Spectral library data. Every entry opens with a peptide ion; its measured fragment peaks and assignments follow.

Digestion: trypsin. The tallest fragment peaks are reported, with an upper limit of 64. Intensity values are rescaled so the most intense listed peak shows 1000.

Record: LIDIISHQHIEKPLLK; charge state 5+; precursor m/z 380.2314
- (110.071) 115 imm. H
- (120.081) 145
- (129.102) 213 y1-H2O
- (130.086) 183 y1-NH3
- (136.075) 31
- (146.164) 34
- (147.113) 178 y1
- (151.336) 31
- (156.102) 48
- (175.119) 38
- (176.052) 33
- (178.071) 36
- (183.113) 56 int. IS-H2O
- (199.181) 393 a2
- (201.123) 1000 int. IS
- (211.144) 104 int. PL
- (215.138) 34
- (225.098) 182 int. SH
- (227.176) 99 b2
- (229.118) 186 int. ID
- (240.134) 38
- (249.098) 39
- (260.196) 134 y2
- (303.352) 122
- (342.203) 231 b3
- (353.157) 115 int. SHQ
- (413.145) 36
- (414.916) 61 y10+++
- (416.209) 38
- (443.925) 62 y11+++
- (444.260) 115
- (452.325) 41 y4-H2O
- (470.333) 268 y4
- (481.955) 101
- (545.331) 59
- (592.335) 94
- (598.429) 47 y5
- (603.296) 64
- (621.869) 125 y10++
- (656.878) 52 y11-NH3++
- (665.385) 271 y11++
- (706.237) 35
- (721.929) 191 y12++
- (727.470) 66 y6
- (732.336) 39
- (840.555) 46 y7
- (977.615) 61 y8
Posterior probability: 0.99

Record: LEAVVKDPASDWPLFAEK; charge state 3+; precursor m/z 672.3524
- (110.071) 70
- (120.081) 408 imm. F
- (129.102) 427 y1-H2O
- (130.065) 75
- (130.086) 106 y1-NH3
- (136.076) 221
- (143.118) 93 int. AV-CO
- (147.112) 166 y1
- (159.091) 513 imm. W
- (169.133) 66
- (171.113) 108 int. AV
- (175.119) 157
- (183.149) 331 int. PL-CO
- (187.107) 190
- (187.144) 64
- (197.128) 170
- (199.180) 114
- (201.123) 114
- (211.144) 198 int. PL
- (215.139) 1000 a2
- (225.123) 67 b2-H2O
- (227.175) 67
- (228.170) 138 int. VK
- (229.118) 64
- (243.133) 868 b2
- (258.144) 94 y2-H2O
- (276.155) 71 y2
- (300.154) 77 int. EAV
- (312.191) 92 b6-NH3++
- (314.170) 222 b3
- (320.122) 76
- (338.206) 84
- (343.196) 91 int. VKD
- (347.192) 160 y3
- (413.241) 87 b4
- (429.248) 72 int. PLFA
- (494.260) 172 y4
- (513.302) 149
- (550.263) 91
- (558.290) 68 int. PLFAE
- (607.344) 68 y5
- (633.330) 86
- (697.331) 177
- (704.397) 673 y6
- (713.344) 65
- (752.377) 75 y13++
- (755.430) 90 b7
- (782.346) 79
- (796.396) 188
- (811.398) 73
- (860.393) 193
- (886.959) 69 y16++
- (890.474) 158 y7
- (918.447) 105
- (925.438) 120
- (989.437) 164
- (1038.522) 108
- (1092.530) 131 y9
- (1102.518) 98
- (1125.573) 132 b11
- (1132.579) 93
- (1133.584) 171
- (1260.625) 269 y11
- (1375.651) 129 y12
Posterior probability: 0.99

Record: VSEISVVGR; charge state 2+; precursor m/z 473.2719
- (102.055) 134 imm. E
- (104.053) 31
- (110.072) 189
- (120.081) 189
- (129.102) 470
- (130.086) 181
- (131.081) 210
- (136.076) 322
- (143.118) 196
- (147.113) 320
- (157.133) 34
- (158.092) 107 y1-NH3
- (159.076) 418
- (159.113) 253 a2
- (169.097) 249 b2-H2O
- (171.112) 34
- (173.128) 40 int. IS-CO
- (175.119) 314 y1
- (185.128) 33
- (187.108) 233 b2
- (189.087) 67 int. SE-CO
- (197.128) 86
- (199.071) 104 int. SE-H2O
- (201.123) 31 int. IS
- (213.123) 69
- (214.118) 68
- (215.113) 59 y2-NH3
- (215.139) 134
- (217.082) 150 int. SE
- (231.098) 33
- (231.112) 33
- (232.140) 116 y2
- (235.143) 104
- (240.133) 91
- (258.144) 304
- (263.139) 39
- (270.144) 32
- (274.187) 62
- (276.155) 160
- (283.144) 178
- (288.202) 177
- (298.139) 318 b3-H2O
- (311.139) 127
- (314.181) 85 y3-NH3
- (316.150) 109 b3
- (331.208) 183 y3
- (360.154) 33
- (377.203) 404
- (412.184) 67
- (430.276) 214 y4
- (506.259) 72
- (517.265) 35
- (517.308) 1000 y5
- (523.216) 33
- (524.270) 276
- (630.392) 579 y6
- (669.324) 88
- (687.333) 599
- (741.421) 61 y7-H2O
- (759.434) 513 y7
- (786.404) 159
- (828.451) 94 y8-H2O
- (843.420) 224
- (846.466) 597 y8
Posterior probability: 0.99

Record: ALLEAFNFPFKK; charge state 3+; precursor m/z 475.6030
- (102.055) 45 imm. E
- (120.081) 544 imm. F
- (128.107) 33
- (129.102) 245 y1-H2O
- (130.065) 39
- (130.086) 82 y1-NH3
- (136.075) 58
- (147.113) 148 y1
- (155.081) 28
- (157.133) 1000 a2
- (159.091) 43
- (173.092) 74 int. EA-CO
- (175.119) 49
- (183.076) 31 int. EA-H2O
- (185.128) 306 b2
- (191.117) 128 int. AF-CO
- (197.128) 28
- (199.180) 94 int. LL-CO
- (201.086) 66 int. EA
- (215.139) 465 int. LE-CO
- (217.133) 85 int. FP-CO
- (219.112) 53 int. AF
- (227.176) 49 int. LL
- (233.164) 31
- (234.123) 58 int. FN-CO
- (243.133) 431 int. LE
- (245.128) 119 int. FP
- (257.197) 37 y2-H2O
- (262.118) 123 int. FN
- (275.207) 135 y2
- (276.170) 65 int. FK
- (303.324) 41
- (314.170) 132 int. LEA
- (333.156) 50 int. AFN
- (373.222) 213 int. PFK
- (391.233) 33
- (399.165) 33
- (402.723) 32
- (422.275) 39 y3
- (444.187) 36
- (456.291) 27
- (464.257) 81 y7++
- (499.775) 86 y8++
- (501.316) 17 y4-H2O
- (519.328) 568 y4
- (520.290) 36 int. FPFK
- (555.291) 86 y9-H2O++
- (564.297) 46 y9++
- (564.795) 48 y9++ isotope
- (591.254) 36
- (594.301) 42
- (620.838) 48 y10++
- (648.386) 26
- (666.396) 184 y5
- (683.419) 53
- (689.390) 37
- (707.387) 28
- (710.685) 15
- (763.410) 62 y6-NH3
- (780.438) 256 y6
- (804.444) 15
- (927.504) 188 y7
- (998.543) 335 y8
- (1127.586) 112 y9
Posterior probability: 0.99